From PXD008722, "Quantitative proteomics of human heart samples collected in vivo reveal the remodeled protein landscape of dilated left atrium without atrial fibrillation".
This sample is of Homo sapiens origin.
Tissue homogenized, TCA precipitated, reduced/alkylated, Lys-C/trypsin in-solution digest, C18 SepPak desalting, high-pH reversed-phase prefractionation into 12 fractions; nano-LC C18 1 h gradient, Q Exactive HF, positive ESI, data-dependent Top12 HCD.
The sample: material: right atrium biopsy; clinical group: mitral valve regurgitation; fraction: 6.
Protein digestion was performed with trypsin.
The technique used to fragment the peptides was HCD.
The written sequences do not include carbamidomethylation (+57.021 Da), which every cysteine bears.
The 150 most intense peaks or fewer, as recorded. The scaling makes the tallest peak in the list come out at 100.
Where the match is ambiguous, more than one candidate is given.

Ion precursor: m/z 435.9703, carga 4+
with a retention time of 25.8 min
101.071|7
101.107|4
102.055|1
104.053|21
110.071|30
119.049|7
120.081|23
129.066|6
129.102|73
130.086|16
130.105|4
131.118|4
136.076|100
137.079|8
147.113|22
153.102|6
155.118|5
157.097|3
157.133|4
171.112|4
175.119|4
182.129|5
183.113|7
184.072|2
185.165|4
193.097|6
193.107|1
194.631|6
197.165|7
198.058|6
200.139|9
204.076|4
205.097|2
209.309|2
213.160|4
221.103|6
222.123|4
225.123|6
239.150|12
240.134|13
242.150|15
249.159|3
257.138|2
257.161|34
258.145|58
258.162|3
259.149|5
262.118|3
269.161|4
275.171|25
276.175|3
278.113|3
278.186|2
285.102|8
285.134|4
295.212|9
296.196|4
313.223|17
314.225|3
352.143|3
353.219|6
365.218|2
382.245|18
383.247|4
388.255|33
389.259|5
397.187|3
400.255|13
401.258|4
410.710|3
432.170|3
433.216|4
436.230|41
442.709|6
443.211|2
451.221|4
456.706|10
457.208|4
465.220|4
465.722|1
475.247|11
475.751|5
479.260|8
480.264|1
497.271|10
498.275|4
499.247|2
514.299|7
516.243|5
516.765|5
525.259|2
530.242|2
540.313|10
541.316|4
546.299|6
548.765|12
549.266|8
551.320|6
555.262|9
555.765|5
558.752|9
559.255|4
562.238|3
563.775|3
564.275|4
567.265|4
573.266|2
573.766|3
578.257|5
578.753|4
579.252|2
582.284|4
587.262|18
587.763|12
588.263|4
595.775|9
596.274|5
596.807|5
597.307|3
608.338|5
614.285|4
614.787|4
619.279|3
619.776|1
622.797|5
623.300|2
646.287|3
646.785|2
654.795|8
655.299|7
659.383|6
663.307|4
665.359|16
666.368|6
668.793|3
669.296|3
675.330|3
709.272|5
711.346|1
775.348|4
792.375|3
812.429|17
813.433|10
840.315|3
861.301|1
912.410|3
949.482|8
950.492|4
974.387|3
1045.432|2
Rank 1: KALSNMM[Oxidation]HFGGYIQK
Probability: 0.95
Modifications: oxidation on M7; Error: +1.9 ppm; Explained intensity: 71%; Backbone bonds with an ion: 13 of 14; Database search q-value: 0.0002; Protein: Troponin T, cardiac muscle (TNNT2, P45379); Position in protein: 186-200; Measured neutral mass: 1739.852 Da
Annotation: 147.113 [y1], 275.171 [y2], 388.255 [y3], 194.631 [y3^2], 551.320 [y4], 608.338 [y5], 665.359 [y6], 812.429 [y7], 949.482 [y8], 475.247 [y8^2], 548.765 [y9^2], 614.285 [y10^2], 200.139 [b2], 313.223 [b3], 400.255 [b4], 514.299 [b5], 792.375 [b7], 465.220 [b8^2], 567.265 [b10^2], 595.775 [b11^2], 129.102 [y1-18], 130.086 [y1-17], 257.161 [y2-18], 258.145 [y2-17], 516.765 [y9-64^2], 582.284 [y10-64^2], 182.129 [b2-18], 183.113 [b2-17], 295.212 [b3-18], 296.196 [b3-17], 382.245 [b4-18], 497.271 [b5-17], 775.348 [b7-17], 912.410 [b8-17], 456.706 [b8-17^2], 530.242 [b9-17^2], 558.752 [b10-17^2], 587.262 [b11-17^2], 668.793 [b12-17^2], 101.107 [a1], 205.097 [internal FG], 242.150 [internal IQ], 257.138 [internal HF-28], 262.118 [internal FGG], 278.113 [internal GGY], 285.102 [internal M[Oxidation]H], 285.134 [internal HF], 432.170 [internal M[Oxidation]HF], 101.071 [immonium Q], 104.053 [immonium M], 110.071 [immonium H], 120.081 [immonium F], 136.076 [immonium Y], 130.105 [y1-18 isotope], 137.079 [immonium Y isotope], 258.162 [y2-18 isotope], 259.149 [y2-17 isotope], 276.175 [y2 isotope], 314.225 [b3 isotope], 383.247 [b4-18 isotope], 389.259 [y3 isotope], 401.258 [b4 isotope], 457.208 [b8-17^2 isotope], 465.722 [b8^2 isotope], 475.751 [y8^2 isotope], 498.275 [b5-17 isotope], 549.266 [y9^2 isotope], 559.255 [b10-17^2 isotope], 587.763 [b11-17^2 isotope], 588.263 [b11-17^2 2nd isotope], 596.274 [b11^2 isotope], 614.787 [y10^2 isotope], 666.368 [y6 isotope], 669.296 [b12-17^2 isotope], 813.433 [y7 isotope], 950.492 [y8 isotope]